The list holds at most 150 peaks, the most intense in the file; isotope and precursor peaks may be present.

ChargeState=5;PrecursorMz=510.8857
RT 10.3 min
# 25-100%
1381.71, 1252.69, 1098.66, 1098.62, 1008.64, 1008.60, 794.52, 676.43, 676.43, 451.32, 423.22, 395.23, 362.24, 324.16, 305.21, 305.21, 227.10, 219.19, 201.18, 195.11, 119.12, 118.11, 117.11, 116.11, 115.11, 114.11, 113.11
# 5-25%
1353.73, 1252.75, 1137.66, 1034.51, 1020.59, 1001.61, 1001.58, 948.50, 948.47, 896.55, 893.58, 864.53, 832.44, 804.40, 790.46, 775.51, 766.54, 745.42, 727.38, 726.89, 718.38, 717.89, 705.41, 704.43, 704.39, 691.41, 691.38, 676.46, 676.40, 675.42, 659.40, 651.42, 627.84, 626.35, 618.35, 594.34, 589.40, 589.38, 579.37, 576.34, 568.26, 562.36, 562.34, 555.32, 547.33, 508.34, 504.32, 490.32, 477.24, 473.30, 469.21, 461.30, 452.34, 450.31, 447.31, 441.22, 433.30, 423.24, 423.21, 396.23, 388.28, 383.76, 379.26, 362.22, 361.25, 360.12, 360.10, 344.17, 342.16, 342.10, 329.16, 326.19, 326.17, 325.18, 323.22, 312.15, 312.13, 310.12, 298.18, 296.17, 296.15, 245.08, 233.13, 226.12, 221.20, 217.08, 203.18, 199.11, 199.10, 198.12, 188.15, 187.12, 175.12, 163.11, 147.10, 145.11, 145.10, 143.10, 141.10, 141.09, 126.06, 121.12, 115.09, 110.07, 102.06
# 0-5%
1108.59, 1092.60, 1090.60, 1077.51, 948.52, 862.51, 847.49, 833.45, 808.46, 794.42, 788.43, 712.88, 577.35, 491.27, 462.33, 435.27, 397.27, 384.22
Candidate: [iTRAQ8plex]-GK[iTRAQ8plex]VDEDEAPPEVPQK[iTRAQ8plex] [secure, 99%]
PTMs: an iTRAQ 8-plex tag on the N-terminus, an iTRAQ 8-plex tag on K2 and an iTRAQ 8-plex tag on K15 | Precursor mass error: -7.2 ppm | Bonds covered: 13 of 14 | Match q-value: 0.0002 | Precursor neutral mass: 2549.392 Da | Order not fixed by the main ion series: P10-E11
Fragment annotation: 102.06 (imm. E); 113.11 (reporter); 114.11 (reporter); 115.11 (reporter); 116.11 (reporter); 117.11 (reporter); 118.11 (reporter); 119.12 (reporter); 305.21 (tag ion); 326.17 (int. PEV); 362.24 (b(1)); 423.22 (int. PPEV); 447.31 (b(3)^2); 451.32 (y(1)); 562.36 (y(2)-NH3); 576.34 (y(8)-H2O^2); 579.37 (y(2)); 659.40 (y(3)-NH3); 676.43 (y(3)); 691.38 (b(7)^2); 717.89 (b(8)-H2O^2); 718.38 (b(8)-NH3^2); 726.89 (b(8)^2); 766.54 (a(2)); 775.51 (y(4)); 794.52 (b(2)); 1001.58 (y(6)); 1008.64 (b(4)); 1098.66 (y(7)); 1137.66 (b(5)); 1252.69 (b(6)); 1381.71 (b(7))

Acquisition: Sample from Arachis hypogaea. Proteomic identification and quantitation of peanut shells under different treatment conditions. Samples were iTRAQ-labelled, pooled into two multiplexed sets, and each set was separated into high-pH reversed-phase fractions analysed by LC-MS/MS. Conditions of this sample: run type: fraction series; material: shell; extract: high-pH reversed-phase peptide fraction; itraq channels: mixed treatment conditions. Digestion enzyme: trypsin. The spectra were recorded on TripleTOF 5600.